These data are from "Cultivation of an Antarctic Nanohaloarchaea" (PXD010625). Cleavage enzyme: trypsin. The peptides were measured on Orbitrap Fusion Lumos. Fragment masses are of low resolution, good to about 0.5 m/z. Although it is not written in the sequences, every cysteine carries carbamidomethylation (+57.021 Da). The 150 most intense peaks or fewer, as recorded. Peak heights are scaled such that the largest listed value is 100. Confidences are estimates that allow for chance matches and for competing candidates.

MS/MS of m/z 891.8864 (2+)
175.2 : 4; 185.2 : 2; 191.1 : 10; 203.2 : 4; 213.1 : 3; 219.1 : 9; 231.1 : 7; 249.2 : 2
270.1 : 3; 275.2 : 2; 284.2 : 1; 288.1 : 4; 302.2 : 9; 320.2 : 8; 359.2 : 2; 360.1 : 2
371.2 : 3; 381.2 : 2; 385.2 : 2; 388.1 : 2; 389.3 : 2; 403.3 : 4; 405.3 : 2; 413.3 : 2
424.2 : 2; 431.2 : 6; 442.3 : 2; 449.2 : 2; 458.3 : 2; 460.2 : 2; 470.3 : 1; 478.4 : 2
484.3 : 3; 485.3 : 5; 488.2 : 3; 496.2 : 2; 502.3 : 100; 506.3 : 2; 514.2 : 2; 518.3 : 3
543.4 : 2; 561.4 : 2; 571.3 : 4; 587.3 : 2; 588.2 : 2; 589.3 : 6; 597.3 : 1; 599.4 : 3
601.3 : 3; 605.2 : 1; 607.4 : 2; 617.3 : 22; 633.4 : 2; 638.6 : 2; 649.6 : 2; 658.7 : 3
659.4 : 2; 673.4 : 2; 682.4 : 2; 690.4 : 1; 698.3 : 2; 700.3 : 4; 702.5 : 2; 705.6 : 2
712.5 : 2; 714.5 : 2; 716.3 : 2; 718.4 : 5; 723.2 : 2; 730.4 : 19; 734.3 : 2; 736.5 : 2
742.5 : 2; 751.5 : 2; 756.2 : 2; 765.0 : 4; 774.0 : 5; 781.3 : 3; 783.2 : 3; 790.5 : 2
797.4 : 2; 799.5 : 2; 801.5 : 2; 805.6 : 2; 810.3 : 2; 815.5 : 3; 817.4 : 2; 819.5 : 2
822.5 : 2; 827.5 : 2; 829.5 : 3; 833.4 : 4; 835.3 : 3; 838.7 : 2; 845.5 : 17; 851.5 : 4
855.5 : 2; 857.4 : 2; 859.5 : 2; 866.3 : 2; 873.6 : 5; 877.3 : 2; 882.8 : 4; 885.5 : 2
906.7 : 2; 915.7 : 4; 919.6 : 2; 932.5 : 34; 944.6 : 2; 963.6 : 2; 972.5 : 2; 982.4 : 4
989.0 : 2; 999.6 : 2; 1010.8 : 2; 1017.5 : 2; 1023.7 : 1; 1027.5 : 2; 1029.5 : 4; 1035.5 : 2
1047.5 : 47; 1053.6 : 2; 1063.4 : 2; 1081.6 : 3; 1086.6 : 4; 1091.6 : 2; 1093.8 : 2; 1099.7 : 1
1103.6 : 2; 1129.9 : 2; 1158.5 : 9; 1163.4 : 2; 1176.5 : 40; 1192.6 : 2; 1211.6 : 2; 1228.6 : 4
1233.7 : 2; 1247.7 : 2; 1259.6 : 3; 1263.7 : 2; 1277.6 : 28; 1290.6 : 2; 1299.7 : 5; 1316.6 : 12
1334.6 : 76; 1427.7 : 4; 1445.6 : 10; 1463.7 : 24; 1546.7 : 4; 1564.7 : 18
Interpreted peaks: y1 +R at 175.2; y3 +TE at 405.3; y4 +P at 502.3; y5 +D at 617.3; y6 +I at 730.4; y7 +D at 845.5; y8 +S at 932.5; y9 +D at 1047.5; y10 +E at 1176.5; y11 +T at 1277.6; y12 +G at 1334.6; y13 +E at 1463.7; y14 +T at 1564.7; b2 +AF at 219.1; b3 +T at 320.2; b5 +EG at 506.3; b7 +TE at 736.5; b8 +D at 851.5; y4-H2O at 484.3; y4-NH3 at 485.3; y5-H2O at 599.4; y7-H2O at 827.5; y9-H2O at 1029.5; y10-H2O at 1158.5; y11-H2O at 1259.6; y12-H2O at 1316.6; y13-H2O at 1445.6; y14-H2O at 1546.7; b3-H2O at 302.2; b4-H2O at 431.2; b5-H2O at 488.2; b6-H2O at 589.3; b7-H2O at 718.4; b8-H2O at 833.4; b10-H2O at 1035.5; a2 at 191.1
Hits:
* AFTEGTEDSDIDPTER 0.99
PTMs: none
Theoretical neutral mass: 1781.7592 Da
Explained intensity: 68%
Bond coverage: 13 of 15
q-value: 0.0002
Order not fixed by the main ion series: A1-F2, T14-E15